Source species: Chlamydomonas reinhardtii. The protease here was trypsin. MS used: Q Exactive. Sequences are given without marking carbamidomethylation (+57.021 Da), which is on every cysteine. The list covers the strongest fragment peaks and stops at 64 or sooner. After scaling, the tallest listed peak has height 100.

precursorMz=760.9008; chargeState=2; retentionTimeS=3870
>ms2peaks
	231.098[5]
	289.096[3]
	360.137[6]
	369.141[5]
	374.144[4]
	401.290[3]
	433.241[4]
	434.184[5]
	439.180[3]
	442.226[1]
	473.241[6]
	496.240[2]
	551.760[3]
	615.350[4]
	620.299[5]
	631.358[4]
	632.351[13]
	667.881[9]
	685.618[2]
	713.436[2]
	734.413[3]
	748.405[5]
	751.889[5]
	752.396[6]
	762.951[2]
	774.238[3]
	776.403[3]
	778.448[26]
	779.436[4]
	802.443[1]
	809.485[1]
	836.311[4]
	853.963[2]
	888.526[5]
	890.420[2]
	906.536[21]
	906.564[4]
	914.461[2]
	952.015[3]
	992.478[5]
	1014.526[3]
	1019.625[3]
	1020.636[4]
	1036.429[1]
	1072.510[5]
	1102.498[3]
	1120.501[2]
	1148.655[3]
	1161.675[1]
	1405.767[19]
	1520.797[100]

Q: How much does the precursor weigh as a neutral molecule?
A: It comes to 1519.787 Da, via (m/z − 1.00728) × 2.

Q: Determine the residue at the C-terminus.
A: Arginine (R).

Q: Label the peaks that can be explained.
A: 401.290 [y3]; 778.448 [y6]; 906.536 [y7]; 1019.625 [y8]; 1148.655 [y9]; 632.351 [y10(2+)]; 667.881 [y11(2+)]; 1405.767 [y12]; 890.420 [b8]; 496.240 [b9(2+)]; 1120.501 [b10]; 888.526 [y7-18]; 1102.498 [b10-18]; 551.760 [b10-18(2+)]; 751.889 [parent-18(2+)]; 752.396 [parent-17(2+)]; 1520.797 [parent]

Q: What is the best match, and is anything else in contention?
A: DAADELKFTELLR
Reliability: 0.99

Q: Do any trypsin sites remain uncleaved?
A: Yes, 1; the enzyme did not cut after K7.

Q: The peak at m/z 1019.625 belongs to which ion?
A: m/z 1019.625, ion y8, the last 8 residues (LKFTELLR), charge 1+.

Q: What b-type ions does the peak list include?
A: b8, b9 and b10.